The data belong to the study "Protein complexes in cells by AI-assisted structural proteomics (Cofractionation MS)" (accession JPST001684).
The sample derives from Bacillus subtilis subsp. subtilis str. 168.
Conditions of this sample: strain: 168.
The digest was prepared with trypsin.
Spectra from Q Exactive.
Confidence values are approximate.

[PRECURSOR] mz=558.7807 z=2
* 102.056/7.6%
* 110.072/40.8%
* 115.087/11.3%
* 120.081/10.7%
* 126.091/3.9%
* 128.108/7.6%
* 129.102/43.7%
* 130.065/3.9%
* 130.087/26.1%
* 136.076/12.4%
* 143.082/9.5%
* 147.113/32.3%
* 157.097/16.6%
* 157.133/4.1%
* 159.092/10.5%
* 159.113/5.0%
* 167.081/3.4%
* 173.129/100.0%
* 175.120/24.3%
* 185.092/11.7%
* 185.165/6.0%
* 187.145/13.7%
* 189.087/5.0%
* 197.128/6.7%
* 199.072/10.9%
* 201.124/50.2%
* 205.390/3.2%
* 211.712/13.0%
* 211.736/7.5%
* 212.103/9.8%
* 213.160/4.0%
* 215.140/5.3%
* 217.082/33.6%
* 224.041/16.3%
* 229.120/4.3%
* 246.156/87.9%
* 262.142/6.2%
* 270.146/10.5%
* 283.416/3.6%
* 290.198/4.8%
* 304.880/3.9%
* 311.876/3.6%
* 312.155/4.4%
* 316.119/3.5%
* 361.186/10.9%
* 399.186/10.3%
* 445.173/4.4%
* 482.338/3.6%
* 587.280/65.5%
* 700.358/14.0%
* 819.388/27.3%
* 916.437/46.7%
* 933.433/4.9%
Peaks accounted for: 173.13: a2, 246.16: y2, 587.28: y5, 201.12: b2, 916.44: y8, 217.08: SE internal, 175.12: y1, 700.36: y6, 199.07: SE-H2O internal, 361.19: y3, 270.15: b3-H2O, 399.19: b4-H2O, 102.06: imm E, 189.09: SE-CO internal
Match: SLSELPEN[+0.9840]AR
Reliability: 0.99
Alternatives: none
Modified residues: deamidation on N8
Formula: C46H77N13O19
Mass error: +0.9 ppm
Share of listed intensity explained: 54%
Protein match: Adenylosuccinate synthetase (purA, P29726)
Species: Bacillus subtilis
Observed mass: 1115.547 Da
Residues the ladder does not order: S1-L2, S3-E4, P6-E7